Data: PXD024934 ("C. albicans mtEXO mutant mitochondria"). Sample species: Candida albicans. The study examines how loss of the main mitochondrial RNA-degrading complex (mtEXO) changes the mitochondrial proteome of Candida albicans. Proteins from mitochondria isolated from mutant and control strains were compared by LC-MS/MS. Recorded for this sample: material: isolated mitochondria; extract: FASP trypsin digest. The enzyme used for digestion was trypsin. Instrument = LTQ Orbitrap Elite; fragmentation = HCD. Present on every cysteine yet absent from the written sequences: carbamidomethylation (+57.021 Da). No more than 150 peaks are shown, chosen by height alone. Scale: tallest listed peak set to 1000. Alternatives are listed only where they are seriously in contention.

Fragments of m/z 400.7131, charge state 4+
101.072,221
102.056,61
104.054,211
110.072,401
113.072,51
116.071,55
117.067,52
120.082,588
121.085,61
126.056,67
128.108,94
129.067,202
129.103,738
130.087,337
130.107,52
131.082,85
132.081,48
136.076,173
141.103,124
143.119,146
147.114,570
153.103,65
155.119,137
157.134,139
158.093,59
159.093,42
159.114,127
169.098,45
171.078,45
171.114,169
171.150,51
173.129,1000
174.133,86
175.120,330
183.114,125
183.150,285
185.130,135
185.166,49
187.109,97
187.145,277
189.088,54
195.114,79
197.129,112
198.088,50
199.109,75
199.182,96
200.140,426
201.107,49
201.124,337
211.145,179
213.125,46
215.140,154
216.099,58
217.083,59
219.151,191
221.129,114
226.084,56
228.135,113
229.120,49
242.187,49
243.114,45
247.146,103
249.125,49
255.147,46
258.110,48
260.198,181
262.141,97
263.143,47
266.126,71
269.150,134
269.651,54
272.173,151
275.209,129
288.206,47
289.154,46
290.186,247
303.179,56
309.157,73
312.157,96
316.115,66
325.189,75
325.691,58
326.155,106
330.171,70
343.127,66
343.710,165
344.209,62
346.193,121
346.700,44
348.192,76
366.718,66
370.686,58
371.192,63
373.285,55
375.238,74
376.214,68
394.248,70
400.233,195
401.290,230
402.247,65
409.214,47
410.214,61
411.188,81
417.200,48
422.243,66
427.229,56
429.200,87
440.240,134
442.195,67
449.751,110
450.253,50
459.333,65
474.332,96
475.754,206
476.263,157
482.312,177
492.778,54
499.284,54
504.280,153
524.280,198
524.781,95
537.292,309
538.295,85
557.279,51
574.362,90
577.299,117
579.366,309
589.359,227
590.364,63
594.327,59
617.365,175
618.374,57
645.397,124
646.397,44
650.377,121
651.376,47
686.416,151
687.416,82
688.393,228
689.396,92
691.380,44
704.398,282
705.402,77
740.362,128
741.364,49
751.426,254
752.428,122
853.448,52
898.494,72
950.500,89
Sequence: NIPPMPPLYHHQR - near certain, 99%
Modifications: none; Monoisotopic mass: 1598.8140 Da; Precursor error: +5.8 ppm; Explained intensity: 18%; Bond coverage: 11 of 12; Observed mass: 1598.823 Da; Order taken from the database: N1-I2
Peak assignments:
- 101.072: imm Q
- 104.054: imm M
- 110.072: imm H
- 136.076: imm Y
- 158.093: y1-NH3
- 175.120: y1
- 200.140: a2
- 228.135: b2
- 289.154: y4(2+)
- 303.179: y2
- 325.189: b3
- 370.686: y5(2+)
- 394.248: a4
- 422.243: b4
- 427.229: y6(2+)
- 440.240: y3
- 475.754: y7(2+)
- 524.280: y8(2+)
- 524.781: y8(2+)+i
- 577.299: y4
- 740.362: y5
- 741.364: y5+i
- 853.448: y6
- 950.500: y7